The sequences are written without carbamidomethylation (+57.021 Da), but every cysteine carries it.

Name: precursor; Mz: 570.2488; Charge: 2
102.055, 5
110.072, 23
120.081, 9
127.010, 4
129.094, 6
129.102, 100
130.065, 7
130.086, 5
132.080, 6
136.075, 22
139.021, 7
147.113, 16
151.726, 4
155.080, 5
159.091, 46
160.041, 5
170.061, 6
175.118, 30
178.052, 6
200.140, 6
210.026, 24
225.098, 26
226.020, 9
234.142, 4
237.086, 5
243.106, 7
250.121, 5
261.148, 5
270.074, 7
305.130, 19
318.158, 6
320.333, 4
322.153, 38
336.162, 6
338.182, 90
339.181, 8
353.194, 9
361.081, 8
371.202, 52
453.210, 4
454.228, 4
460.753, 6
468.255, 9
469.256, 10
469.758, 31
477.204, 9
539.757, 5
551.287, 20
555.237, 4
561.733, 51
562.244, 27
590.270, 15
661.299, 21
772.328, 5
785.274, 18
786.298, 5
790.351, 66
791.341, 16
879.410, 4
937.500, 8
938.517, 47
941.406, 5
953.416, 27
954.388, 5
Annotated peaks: 102.055 [E immonium], 110.072 [H immonium], 136.075 [Y immonium], 159.091 [W immonium], 175.118 [y1], 322.153 [a2], 338.182 [y2], 453.210 [y3], 477.204 [y7^2+], 561.733 [prec-NH3^2+], 590.270 [y4], 661.299 [y5], 772.328 [y6-H2O], 790.351 [y6], 953.416 [y7]
Peptide: WYEAHDYR (99%)
Modifications: none | Chemical formula: C53H66N14O15 | Error: -0.1 ppm | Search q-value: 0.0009 | Observed mass: 1138.483 Da | Residues the ladder does not order: none

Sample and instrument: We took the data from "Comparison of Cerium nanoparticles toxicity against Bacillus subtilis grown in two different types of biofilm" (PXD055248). The biological material was derived from Bacillus subtilis. Sample conditions: strain: NCIB3610. Enzymatic digestion was performed using trypsin. MS used: Q Exactive.